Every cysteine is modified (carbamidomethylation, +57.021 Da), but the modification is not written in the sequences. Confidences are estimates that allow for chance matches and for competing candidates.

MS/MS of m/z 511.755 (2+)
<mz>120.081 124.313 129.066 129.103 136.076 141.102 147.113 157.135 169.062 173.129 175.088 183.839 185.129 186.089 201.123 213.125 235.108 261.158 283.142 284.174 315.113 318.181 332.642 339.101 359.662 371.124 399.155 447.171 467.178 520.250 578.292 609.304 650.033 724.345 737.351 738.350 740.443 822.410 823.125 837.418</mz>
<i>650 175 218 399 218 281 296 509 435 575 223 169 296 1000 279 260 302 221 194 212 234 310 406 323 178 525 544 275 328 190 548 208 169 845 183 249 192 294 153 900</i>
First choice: GQLGFW(+15.99)GNK
Match probability: 90%
Calculated mass: 1021.4981 Da
Source protein: DNA, SC023 (AO090023000905, Q2UGB5)
Residues: 226-234
Precursor neutral mass: 1021.495 Da
Order not fixed by the main ion series: G1-Q2, G4-F5
Fragment assignments: b2 186.089; y7 837.418; y6 724.345; immonium F 120.081; b2-NH3 169.062; y1-H2O 129.103; y3 318.181; y1 147.113; y2 261.158; y4 520.250

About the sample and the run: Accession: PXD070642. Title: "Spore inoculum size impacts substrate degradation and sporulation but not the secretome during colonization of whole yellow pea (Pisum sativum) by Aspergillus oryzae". The study's record names Lathyrus oleraceus and Aspergillus oryzae RIB40. Recorded for this sample: material: aqueous extract of colonized pea; time: 7 days; medium: whole yellow pea (solid-state fermentation). The protease used was trypsin. Mass spectrometer: Orbitrap Exploris 480.